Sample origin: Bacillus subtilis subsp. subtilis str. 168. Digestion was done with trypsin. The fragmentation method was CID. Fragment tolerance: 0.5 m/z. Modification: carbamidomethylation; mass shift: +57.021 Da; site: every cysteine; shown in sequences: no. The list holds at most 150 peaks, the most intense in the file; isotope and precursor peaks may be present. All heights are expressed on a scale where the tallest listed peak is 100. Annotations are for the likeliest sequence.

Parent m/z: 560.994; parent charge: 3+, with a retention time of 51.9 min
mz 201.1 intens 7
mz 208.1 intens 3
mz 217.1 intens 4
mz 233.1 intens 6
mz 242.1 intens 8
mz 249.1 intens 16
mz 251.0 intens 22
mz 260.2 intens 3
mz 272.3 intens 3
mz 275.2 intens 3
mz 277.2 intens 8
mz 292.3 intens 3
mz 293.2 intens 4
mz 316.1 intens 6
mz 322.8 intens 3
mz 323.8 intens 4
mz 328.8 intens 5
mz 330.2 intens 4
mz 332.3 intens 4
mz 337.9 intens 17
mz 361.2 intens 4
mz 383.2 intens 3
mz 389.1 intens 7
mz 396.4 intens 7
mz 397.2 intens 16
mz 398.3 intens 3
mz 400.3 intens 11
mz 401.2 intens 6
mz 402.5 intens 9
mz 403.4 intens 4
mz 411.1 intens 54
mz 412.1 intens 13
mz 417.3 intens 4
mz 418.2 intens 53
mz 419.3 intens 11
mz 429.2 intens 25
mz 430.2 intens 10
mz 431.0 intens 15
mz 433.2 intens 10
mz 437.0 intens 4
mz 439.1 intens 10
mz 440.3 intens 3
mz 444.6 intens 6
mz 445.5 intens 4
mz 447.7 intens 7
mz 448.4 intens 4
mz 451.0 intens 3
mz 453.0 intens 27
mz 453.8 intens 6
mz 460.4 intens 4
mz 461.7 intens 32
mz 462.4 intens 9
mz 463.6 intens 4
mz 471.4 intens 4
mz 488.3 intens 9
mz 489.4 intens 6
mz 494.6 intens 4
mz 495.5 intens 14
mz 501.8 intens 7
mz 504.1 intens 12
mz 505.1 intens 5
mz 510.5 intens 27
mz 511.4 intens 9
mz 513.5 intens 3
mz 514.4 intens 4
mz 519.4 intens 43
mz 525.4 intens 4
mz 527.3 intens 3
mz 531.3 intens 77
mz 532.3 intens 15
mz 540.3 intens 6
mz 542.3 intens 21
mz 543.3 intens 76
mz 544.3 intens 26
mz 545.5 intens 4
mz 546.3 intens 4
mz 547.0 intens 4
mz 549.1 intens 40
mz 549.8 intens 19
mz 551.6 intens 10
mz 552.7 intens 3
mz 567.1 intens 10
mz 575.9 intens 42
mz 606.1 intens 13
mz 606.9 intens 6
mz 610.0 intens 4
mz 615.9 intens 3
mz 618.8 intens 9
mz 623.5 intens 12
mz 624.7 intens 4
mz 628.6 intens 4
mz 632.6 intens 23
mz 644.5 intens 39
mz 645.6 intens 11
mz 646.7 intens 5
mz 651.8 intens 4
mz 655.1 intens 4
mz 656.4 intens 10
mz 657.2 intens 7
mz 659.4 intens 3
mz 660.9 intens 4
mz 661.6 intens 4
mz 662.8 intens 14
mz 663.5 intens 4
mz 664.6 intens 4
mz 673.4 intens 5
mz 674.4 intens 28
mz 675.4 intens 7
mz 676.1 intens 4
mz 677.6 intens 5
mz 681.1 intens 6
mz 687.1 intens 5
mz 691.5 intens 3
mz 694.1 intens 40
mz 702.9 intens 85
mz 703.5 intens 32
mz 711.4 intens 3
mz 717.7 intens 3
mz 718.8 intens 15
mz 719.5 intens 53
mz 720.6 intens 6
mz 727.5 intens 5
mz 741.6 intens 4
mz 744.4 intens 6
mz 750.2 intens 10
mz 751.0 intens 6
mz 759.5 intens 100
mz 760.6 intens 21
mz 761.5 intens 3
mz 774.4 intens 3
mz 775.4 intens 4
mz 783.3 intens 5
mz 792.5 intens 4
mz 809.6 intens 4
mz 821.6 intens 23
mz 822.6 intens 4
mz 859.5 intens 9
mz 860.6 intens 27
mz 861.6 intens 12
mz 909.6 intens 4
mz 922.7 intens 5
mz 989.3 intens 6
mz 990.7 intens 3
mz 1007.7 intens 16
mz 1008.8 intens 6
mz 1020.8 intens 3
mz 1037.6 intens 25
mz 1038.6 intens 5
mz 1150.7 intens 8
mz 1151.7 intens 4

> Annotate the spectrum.
759.5 y7 or y13 2+, 702.9 y12 2+, 531.3 y5, 411.1 b6 2+, 418.2 y4, 519.4 b8 2+, 575.9 b9 2+, 644.5 y6, 461.7 b7 2+, 674.4 b5, 510.5 b8-H2O 2+, 860.6 y8, 453.0 b7-H2O 2+, 1037.6 b8, 821.6 b6, 632.6 b10 2+, 337.9 b5 2+, 249.1 a2, 1007.7 y9, 532.3 y5 M+1, 431.0 y8 2+, 495.5 y9-H2O 2+, 623.5 b10-H2O 2+, 861.6 y8 M+1, 419.3 y4 M+1, 400.3 y4-H2O, 645.6 y6 M+1, 656.4 b5-H2O, 433.2 b3, 277.2 b2, 1150.7 b9, 675.4 b5 M+1, 1008.8 y9 M+1, 1038.6 b8 M+1, 546.3 b4, 822.6 b6 M+1, 361.2 y3, 1151.7 b9 M+1

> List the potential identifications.
YIRLQFTDILGTIK, high

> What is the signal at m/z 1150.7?
The annotation at m/z 1150.7 is b9, which stands for the first 9 residues (YIRLQFTDI), charge 1+.

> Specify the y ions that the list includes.
y3, y4, y5, y6, y8, y9 and y12.

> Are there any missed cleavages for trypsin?
The enzyme failed to cut after R3, giving a count of 1.